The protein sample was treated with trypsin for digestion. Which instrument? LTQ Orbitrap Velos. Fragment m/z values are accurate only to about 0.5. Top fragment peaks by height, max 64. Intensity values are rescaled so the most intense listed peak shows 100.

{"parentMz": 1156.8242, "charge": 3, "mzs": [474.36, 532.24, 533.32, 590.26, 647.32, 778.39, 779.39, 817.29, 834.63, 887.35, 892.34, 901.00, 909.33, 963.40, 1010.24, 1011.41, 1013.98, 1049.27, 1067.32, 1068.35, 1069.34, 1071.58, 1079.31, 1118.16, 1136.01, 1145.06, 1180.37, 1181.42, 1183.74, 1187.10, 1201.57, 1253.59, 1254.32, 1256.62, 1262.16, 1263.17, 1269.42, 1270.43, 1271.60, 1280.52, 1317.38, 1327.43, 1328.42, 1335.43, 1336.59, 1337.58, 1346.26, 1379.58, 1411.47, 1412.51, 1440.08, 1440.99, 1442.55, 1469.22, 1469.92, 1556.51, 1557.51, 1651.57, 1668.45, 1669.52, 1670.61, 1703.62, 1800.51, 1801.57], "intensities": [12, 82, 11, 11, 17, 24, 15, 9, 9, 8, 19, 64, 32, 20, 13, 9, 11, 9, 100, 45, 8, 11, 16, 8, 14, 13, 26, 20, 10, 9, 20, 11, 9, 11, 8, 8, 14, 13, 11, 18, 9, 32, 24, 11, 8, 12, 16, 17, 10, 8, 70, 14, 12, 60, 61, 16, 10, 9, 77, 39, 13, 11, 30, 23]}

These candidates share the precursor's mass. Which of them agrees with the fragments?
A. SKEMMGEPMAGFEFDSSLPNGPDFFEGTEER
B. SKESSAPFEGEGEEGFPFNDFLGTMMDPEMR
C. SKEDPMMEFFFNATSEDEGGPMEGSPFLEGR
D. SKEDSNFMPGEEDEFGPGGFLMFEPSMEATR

Answer: B, SKESSAPFEGEGEEGFPFNDFLGTMMDPEMR. b and y ions matched: 2 for A, 28 for B, 3 for C and 5 for D.

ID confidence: confident
Matched peaks:
  532.24 y4
  533.32 y4 iso1
  590.26 b6
  647.32 y5
  778.39 y6
  779.39 y6 iso1
  817.29 b8-NH3
  901.00 y15++
  909.33 y7
  963.40 b9
  1010.24 y8
  1011.41 y8 iso1
  1013.98 b19++
  1049.27 y9-H2O
  1067.32 y9
  1068.35 y9 iso1
  1071.58 b20++
  1136.01 b21-H2O++
  1145.06 b21++
  1180.37 y10
  1181.42 y10 iso1
  1201.57 b22++
  1253.59 y22++
  1280.52 b24++
  1327.43 y11
  1328.42 y11 iso1
  1335.43 b13
  1336.59 b13 iso1
  1346.26 b25++
  1411.47 b26++
  1440.08 y25++
  1442.55 y12
  1469.22 b27++
  1556.51 y13
  1557.51 y13 iso1
  1668.45 b16
  1669.52 b16 iso1
  1703.62 y14
  1800.51 y15
  1801.57 y15 iso1